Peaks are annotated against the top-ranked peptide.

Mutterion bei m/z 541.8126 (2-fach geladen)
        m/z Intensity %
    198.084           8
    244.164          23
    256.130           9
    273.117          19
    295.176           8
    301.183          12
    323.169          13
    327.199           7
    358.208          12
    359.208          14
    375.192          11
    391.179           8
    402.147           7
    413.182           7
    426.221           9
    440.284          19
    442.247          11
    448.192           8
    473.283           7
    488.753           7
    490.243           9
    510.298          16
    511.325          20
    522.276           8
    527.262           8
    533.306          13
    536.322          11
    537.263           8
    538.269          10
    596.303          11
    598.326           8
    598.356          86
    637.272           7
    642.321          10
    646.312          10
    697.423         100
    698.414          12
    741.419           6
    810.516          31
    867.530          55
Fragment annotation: none
ID: not identified

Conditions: Source organism: Homo sapiens. The sample: strain: FreeStyle 293-F; material: cells; treatment: biotinylated GCGR antagonist; dose: 1 µM; time: 10 min. Peptides were produced with trypsin as the protease.